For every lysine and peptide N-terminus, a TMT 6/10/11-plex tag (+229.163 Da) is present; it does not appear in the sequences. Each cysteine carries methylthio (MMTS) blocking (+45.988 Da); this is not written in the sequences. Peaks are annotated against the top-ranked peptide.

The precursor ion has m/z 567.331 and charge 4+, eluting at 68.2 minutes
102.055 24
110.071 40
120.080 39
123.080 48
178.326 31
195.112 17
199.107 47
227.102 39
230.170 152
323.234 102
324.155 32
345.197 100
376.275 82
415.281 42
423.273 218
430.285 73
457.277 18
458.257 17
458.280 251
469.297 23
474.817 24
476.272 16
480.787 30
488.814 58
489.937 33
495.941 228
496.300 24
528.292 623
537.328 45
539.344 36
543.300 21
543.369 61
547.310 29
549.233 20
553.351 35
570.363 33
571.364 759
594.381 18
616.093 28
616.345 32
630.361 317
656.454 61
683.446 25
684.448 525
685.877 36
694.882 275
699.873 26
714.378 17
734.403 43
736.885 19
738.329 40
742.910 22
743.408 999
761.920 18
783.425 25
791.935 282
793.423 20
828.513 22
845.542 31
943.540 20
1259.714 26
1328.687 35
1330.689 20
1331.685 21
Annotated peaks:
y1: 376.275
y3++: 323.234
y5: 845.542
y5++: 423.273
y6++: 480.787
y7++: 537.328
y9: 1259.714
y9++: 630.361
y10++: 694.882
y11++: 743.408
y11+++: 495.941
y12++: 791.935
y12+++: 528.292
b1: 345.197
b2: 458.280
b3: 571.364
b4: 684.448
y5-NH3: 828.513
y6-NH3: 943.540
y10-H2O++: 685.877
y11-H2O++: 734.403
y12-NH3++: 783.425
b3-H2O: 553.351
a2: 430.285
a3: 543.369
a4: 656.454
int. PP: 195.112
int. PE-CO: 199.107
int. PE: 227.102
int. PPE: 324.155
Imm-E: 102.055
whole tag: 230.170
Best hit: DILIPPEGELDAELRK
Confidence in the match: secure
Chemical formula: C96[13C]8H174N22[15N]2O31
Bonds covered: 12 of 15
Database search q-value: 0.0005
From protein: Titin (Ttn, A2ASS6)
Protein's organism: Mus musculus
Residues the ladder does not order: G8-E9, A12-E13, L14-R15

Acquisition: This sample is of Mus musculus origin. Experimental condition: strain: C57BL/6J; material: quadriceps muscle; extract: TiO2 phosphopeptide enrichment (acetyl-lysine flow-through); sex: female; mixed groups: young, aged, aged + Corylin, pooled reference. Protease: trypsin. Mass spectrometer used: Orbitrap Fusion Lumos.